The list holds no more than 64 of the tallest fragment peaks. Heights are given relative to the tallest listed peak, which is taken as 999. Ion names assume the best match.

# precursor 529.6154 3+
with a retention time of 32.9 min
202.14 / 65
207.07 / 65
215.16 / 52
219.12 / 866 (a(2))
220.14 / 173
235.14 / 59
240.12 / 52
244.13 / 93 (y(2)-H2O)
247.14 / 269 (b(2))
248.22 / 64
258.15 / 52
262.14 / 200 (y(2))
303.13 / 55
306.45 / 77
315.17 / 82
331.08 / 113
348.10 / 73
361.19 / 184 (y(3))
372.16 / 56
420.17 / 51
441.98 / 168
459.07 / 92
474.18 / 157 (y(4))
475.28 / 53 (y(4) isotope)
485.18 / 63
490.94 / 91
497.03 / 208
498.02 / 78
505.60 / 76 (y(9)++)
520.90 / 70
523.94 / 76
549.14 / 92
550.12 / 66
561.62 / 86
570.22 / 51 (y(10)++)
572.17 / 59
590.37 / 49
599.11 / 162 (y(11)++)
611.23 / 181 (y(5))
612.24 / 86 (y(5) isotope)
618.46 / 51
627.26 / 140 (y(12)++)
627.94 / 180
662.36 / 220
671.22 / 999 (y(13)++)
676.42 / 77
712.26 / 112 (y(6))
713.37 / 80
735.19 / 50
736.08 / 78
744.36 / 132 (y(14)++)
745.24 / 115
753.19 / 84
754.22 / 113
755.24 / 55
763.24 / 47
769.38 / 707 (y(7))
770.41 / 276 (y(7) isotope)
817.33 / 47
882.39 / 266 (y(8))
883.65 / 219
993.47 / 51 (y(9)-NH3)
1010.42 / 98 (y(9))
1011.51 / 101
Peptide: VFSGGEQLGTHLVSR
How sure: very high, 99%
Modified residues: none | Chemical formula: C69H111N21O22 | Calculated mass: 1585.8213 Da | Intensity explained: 58% | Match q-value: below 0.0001 | Protein: Plipastatin synthase subunit D (ppsD, P94459) | Order taken from the database: S14-R15

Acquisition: Sample source (organism): Bacillus subtilis subsp. subtilis NCIB 3610 = ATCC 6051 = DSM 10. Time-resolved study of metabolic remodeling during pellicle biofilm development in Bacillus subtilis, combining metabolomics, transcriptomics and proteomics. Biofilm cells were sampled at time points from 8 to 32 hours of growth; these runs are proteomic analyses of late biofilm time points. Conditions of this sample: strain: NCIB 3610; material: pellicle biofilm cells; time: 28 h. The protease here was trypsin. Method used for fragmentation: HCD. Fragments were measured at unit resolution, so match them within 0.5 m/z.